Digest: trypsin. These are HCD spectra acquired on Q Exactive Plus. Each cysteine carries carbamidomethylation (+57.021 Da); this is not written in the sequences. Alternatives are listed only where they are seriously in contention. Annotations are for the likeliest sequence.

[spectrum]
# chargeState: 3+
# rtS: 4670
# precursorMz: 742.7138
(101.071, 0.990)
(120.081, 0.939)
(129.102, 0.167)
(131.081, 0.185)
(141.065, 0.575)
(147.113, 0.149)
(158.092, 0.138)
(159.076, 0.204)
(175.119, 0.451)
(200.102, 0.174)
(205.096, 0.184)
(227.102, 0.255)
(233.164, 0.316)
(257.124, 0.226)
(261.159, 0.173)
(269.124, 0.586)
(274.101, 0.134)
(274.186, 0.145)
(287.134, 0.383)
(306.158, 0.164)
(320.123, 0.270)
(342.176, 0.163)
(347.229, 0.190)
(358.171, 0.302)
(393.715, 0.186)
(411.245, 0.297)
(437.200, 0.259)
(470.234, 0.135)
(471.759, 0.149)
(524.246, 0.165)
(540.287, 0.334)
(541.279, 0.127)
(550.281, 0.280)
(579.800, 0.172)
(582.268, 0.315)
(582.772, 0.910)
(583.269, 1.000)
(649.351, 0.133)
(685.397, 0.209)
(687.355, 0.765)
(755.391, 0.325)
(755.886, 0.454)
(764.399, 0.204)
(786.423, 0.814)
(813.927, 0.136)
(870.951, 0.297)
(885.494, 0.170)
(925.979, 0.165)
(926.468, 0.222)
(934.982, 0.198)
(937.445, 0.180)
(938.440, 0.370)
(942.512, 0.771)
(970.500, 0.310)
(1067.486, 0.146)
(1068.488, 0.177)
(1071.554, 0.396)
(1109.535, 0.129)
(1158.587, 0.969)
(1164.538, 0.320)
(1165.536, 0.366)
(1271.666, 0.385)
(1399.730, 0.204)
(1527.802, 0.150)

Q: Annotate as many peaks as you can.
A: 175.119 y1 +R, 274.186 y2 +V, 411.245 y3 +H, 540.287 y4 +E, 687.355 y5 +F, 786.423 y6 +V, 393.715 y6^2, 885.494 y7 +V, 942.512 y8 +G, 471.759 y8^2, 1071.554 y9 +E, 1158.587 y10 +S, 579.800 y10^2, 1271.666 y11 +L, 1399.730 y12 +Q, 764.399 y13^2 +Q, 813.927 y14^2 +V, 870.951 y15^2 +N, 934.982 y16^2 +Q, 970.500 y17^2 +A, 159.076 b2 +GT, 287.134 b3 +Q, 358.171 b4 +A, 158.092 y1-NH3, 755.391 y13-H2O^2, 755.886 y13-NH3^2, 925.979 y16-H2O^2, 926.468 y16-NH3^2, 141.065 b2-H2O, 269.124 b3-H2O, 937.445 b9-H2O, 131.081 a2, 200.102 internal QA, 257.124 internal QQ, 274.101 internal SEG, 342.176 internal QNV, 470.234 internal QNVQ, 101.071 Imm-Q, 120.081 Imm-F

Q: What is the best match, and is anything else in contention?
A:
  GTQAQNVQQLSEGVVFEHVR | 99%

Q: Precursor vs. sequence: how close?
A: The expected m/z is 742.7136, making the error +0.3 ppm.